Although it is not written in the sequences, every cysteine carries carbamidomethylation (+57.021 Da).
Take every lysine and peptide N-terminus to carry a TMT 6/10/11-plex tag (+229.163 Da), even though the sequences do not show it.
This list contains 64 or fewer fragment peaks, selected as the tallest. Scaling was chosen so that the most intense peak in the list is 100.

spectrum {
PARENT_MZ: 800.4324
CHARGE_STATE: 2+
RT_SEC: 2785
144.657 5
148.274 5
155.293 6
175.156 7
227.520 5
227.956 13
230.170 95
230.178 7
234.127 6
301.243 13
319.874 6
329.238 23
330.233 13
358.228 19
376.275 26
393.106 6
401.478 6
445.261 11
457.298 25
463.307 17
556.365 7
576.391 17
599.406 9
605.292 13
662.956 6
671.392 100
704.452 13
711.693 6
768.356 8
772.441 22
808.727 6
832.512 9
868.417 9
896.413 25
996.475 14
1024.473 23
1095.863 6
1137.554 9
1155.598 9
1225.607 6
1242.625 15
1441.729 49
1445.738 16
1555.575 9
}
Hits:
  QSCYQQLSK	99%
Mods: only the fixed ones; Molecular formula: C63[13C]8H116N16[15N]2O21S; Precursor mass error: +0.6 ppm; Share of listed intensity explained: 49%; Backbone bonds with an ion: 8 of 8; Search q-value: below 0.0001; Taxon: Drosophila melanogaster; Measured neutral mass: 1598.850 Da; Residues the ladder does not order: none
Identified fragments: y1 = 376.28, y2 = 463.31, y3 = 576.39, y4 = 704.45, y5 = 832.51, y7 = 1155.60, y8 = 1242.63, b1 = 358.23, b2 = 445.26, b3 = 605.29, b4 = 768.36, b5 = 896.41, b6 = 1024.47, b7 = 1137.55, y8-NH3 = 1225.61, a1 = 330.23, a5 = 868.42, a6 = 996.48, tag ion = 230.17

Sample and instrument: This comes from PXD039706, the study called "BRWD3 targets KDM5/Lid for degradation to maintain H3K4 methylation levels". The sample was prepared from Drosophila melanogaster. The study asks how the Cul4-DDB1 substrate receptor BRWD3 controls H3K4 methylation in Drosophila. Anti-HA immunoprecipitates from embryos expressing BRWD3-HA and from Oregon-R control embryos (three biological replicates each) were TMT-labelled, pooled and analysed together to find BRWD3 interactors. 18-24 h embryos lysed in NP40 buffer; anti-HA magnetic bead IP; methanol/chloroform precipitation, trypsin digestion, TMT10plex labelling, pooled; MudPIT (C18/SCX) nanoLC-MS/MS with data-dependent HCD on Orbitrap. The proteins underwent trypsin digestion. The instrument in this experiment was Orbitrap Fusion; ions were fragmented by HCD.